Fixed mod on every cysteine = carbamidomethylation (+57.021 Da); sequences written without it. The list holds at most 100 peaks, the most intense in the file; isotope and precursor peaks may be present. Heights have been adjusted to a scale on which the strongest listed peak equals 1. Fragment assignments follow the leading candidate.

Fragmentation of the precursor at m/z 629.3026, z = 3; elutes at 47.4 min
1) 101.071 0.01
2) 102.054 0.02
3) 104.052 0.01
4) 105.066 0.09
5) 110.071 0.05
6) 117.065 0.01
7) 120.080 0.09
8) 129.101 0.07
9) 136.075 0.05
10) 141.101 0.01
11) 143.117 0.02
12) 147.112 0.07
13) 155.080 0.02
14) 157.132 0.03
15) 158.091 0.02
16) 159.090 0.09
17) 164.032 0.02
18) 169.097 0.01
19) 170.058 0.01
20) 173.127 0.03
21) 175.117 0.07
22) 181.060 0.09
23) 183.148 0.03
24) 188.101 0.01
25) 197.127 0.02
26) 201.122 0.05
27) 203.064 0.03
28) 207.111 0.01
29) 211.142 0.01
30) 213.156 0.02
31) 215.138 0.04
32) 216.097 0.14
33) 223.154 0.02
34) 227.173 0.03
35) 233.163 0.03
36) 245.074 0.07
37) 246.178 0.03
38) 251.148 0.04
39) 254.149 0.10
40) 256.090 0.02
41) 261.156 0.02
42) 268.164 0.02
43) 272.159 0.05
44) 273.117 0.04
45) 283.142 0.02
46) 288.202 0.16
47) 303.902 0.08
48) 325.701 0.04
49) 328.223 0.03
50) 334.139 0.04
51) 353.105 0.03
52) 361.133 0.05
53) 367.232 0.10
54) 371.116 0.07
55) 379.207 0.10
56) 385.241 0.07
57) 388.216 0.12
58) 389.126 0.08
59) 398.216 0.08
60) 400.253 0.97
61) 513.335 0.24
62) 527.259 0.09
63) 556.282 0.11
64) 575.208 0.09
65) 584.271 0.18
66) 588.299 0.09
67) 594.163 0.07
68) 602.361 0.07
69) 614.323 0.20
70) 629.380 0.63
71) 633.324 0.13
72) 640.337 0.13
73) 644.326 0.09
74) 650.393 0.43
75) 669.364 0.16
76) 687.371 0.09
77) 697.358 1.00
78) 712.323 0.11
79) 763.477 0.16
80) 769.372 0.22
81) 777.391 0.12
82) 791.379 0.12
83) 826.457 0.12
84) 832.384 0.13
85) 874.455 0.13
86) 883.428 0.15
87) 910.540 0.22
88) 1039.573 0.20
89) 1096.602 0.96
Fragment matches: 147.112 = y1; 246.178 = y2; 400.253 = y4; 513.335 = y5; 650.393 = y6; 325.701 = y6 2+; 763.477 = y7; 910.540 = y8; 1039.573 = y9; 1096.602 = y10; 216.097 = b2; 273.117 = b3; 129.101 = y1-H2O; 633.324 = y11-NH3 2+; 697.358 = y12-H2O 2+; 256.090 = b3-NH3; 188.101 = a2; 155.080 = int. PG; 183.148 = int. LP-CO; 203.064 = int. SD; 211.142 = int. LP; 223.154 = int. LH-CO; 233.163 = int. FL-CO; 245.074 = int. DE; 251.148 = int. LH; 254.149 = int. PGV; 261.156 = int. FL; 268.164 = int. LPG; 334.139 = int. GEF; 367.232 = int. LPGV; 389.126 = int. GSDE; 398.216 = int. FLH; 527.259 = int. EFLH; 101.071 = imm Q; 102.054 = imm E; 110.071 = imm H; 120.080 = imm F; 159.090 = imm W
Ranking: {"SQGSDEWGEFLHLPGVK": 0.99}
Elemental formula: C85H124N22O27 | Theoretical neutral mass: 1884.9006 Da | Mass error: -7.8 ppm | Precursor neutral mass: 1884.886 Da

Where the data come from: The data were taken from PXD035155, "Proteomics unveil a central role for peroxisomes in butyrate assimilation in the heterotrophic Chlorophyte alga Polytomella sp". The sample was sourced from Polytomella sp. SAG 198.80. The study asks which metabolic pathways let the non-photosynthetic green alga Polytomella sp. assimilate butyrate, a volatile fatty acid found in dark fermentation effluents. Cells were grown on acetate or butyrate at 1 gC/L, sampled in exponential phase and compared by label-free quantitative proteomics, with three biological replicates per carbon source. Sample conditions: strain: SAG 198.80; material: cells; medium: HAP medium with acetate (1 gC/L); time: exponential growth phase. Digestion protease: trypsin. For these measurements the instrument was Q Exactive HF.